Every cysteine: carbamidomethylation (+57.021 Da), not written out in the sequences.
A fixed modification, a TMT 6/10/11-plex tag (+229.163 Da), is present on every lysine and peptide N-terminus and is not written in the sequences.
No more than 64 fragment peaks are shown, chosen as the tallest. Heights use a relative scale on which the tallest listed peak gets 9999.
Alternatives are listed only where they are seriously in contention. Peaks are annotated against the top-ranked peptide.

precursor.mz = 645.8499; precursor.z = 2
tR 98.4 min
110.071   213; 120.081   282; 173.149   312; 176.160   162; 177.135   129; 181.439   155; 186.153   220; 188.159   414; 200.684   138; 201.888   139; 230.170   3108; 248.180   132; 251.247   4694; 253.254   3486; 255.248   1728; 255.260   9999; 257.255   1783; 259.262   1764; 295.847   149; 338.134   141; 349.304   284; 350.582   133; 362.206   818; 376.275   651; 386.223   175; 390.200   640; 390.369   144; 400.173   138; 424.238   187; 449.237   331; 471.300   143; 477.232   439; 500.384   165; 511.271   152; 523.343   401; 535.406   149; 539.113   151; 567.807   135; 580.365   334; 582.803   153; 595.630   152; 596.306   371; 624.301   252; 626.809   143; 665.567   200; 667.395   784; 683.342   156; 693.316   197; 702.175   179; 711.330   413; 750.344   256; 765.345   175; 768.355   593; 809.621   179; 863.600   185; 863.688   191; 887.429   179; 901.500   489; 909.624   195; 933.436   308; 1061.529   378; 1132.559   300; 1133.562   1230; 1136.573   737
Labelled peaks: y1 = 376.275 | y2 = 523.343 | y3 = 580.365 | y4 = 667.395 | y6 = 901.500 | b1 = 390.200 | b2 = 477.232 | b3 = 624.301 | b4 = 711.330 | b5 = 768.355 | b4-18 = 693.316 | b5-18 = 750.344 | a1 = 362.206 | a2 = 449.237 | a3 = 596.306 | a4 = 683.342 | Imm-F = 120.081 | whole tag = 230.170
Shortlist:
  CSFSGFK, 99%
Molecular formula: C53[13C]8H93N11[15N]2O15S; Monoisotopic mass: 1289.6844 Da; Backbone bonds with an ion: 6 of 6; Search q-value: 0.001; Neutral mass: 1289.685 Da; Order not shown by the fragments: none

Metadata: The sample material stems from Mytilus galloprovincialis. Mediterranean mussels were challenged with waterborne Vibrio splendidus for 24 hours and hemolymph proteomes were compared with unchallenged controls. Hemocytes and serum were analysed separately, each as a TMT 10-plex of 5 control and 5 infected pools, fractionated into 8 high-pH fractions. Proteolysis was carried out with trypsin. Data were collected on LTQ Orbitrap Elite.